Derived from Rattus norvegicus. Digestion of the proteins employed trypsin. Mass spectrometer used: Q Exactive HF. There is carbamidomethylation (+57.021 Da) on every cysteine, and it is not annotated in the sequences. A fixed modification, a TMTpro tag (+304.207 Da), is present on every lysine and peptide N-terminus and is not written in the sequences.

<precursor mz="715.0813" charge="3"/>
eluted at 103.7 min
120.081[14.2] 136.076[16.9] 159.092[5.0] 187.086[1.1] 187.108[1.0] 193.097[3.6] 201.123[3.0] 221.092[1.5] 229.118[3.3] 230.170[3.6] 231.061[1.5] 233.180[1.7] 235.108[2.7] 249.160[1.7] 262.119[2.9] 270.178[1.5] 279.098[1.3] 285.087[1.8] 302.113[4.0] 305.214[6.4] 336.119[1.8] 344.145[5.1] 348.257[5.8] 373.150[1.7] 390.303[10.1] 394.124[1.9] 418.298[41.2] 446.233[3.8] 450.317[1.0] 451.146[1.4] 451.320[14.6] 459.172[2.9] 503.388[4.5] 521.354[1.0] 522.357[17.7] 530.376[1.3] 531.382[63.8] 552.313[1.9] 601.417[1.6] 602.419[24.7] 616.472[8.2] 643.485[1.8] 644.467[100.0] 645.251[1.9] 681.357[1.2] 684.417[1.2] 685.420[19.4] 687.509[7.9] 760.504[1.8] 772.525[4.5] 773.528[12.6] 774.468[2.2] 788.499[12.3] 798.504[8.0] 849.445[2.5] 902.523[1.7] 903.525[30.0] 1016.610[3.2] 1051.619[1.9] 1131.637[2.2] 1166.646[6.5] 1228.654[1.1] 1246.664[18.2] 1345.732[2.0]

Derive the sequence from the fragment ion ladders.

Neutral mass 2142.222 Da (precursor m/z 715.0813, 3+).

The y ladder begins at 19.018 (water plus a proton) and is read from the C-terminus:
y1 451.320: +432.302 = K(+304.21)
y2 522.357: +71.037 = A
y3 685.420: +163.063 = Y
y4 798.504: +113.084 = L/I
Final y -> MH+: 1344.73 = unidentified residues

b ions read from the N-terminal end; the starting point is a proton (1.007):
b1 418.298: +417.291 = L/I with the terminal +304.21
b2 531.382: +113.084 = L/I
b3 602.419: +71.037 = A
b4 788.499: +186.080 = W
b5 903.525: +115.026 = D
b6 1016.610: +113.085 = L/I
b7 1131.637: +115.027 = D
b8 1246.664: +115.027 = D
b9 1345.732: +99.068 = V

Matched to LLAWDLDDVLYAK, 2142.222 Da calc. The ladders do not distinguish L from I.

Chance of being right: 0.99
Peak labels:
* 451.320 = y1
* 522.357 = y2
* 685.420 = y3
* 798.504 = y4
* 418.298 = b1
* 531.382 = b2
* 602.419 = b3
* 788.499 = b4
* 903.525 = b5
* 1016.610 = b6
* 1131.637 = b7
* 1246.664 = b8
* 1345.732 = b9
* 1228.654 = b8-H2O
* 390.303 = a1
* 503.388 = a2
* 760.504 = a4
* 201.123 = internal DL-CO
* 229.118 = internal DL
* 231.061 = internal DD
* 235.108 = internal YA
* 302.113 = internal WD
* 344.145 = internal DLD
* 373.150 = internal AWD
* 459.172 = internal DLDD
* 136.076 = immonium Y
* 159.092 = immonium W
* 305.214 = tag ion